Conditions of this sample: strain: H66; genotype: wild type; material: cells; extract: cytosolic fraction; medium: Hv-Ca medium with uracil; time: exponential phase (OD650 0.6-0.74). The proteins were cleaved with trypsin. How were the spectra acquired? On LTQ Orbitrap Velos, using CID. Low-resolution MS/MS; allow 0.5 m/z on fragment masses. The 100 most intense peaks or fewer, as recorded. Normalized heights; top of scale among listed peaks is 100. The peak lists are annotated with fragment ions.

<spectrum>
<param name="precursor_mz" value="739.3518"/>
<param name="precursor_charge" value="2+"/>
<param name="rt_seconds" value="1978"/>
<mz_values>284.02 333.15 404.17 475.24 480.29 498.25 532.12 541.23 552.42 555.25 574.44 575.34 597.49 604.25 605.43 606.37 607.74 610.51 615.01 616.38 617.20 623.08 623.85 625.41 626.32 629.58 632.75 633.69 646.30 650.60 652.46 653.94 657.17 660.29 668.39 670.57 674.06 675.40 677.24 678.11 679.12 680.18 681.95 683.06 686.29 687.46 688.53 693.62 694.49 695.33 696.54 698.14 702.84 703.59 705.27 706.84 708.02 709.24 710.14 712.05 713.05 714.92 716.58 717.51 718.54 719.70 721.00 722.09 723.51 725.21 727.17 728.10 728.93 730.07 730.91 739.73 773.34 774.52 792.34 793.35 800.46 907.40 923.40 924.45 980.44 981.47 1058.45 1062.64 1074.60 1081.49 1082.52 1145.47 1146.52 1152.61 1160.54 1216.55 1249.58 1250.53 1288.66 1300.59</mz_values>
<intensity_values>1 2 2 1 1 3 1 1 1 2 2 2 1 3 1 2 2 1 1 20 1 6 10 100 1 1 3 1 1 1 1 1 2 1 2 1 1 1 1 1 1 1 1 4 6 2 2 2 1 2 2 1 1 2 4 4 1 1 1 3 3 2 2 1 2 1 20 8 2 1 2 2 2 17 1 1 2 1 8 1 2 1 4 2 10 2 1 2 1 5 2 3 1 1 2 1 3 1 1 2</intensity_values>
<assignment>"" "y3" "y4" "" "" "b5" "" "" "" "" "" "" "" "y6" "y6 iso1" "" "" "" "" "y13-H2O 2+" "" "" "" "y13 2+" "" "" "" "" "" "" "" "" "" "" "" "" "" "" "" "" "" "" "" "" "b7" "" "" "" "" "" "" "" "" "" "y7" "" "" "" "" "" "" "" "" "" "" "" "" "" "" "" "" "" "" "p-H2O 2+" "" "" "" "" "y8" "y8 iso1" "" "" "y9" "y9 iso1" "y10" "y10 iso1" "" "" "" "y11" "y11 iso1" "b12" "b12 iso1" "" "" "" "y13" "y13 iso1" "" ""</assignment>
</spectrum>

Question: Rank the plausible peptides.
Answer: IDPATGMSTEAAASR [almost certain]

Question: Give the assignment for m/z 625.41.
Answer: The ion at m/z 625.41 is y13 2+, corresponding to the last 13 residues (PATGMSTEAAASR), charge 2+.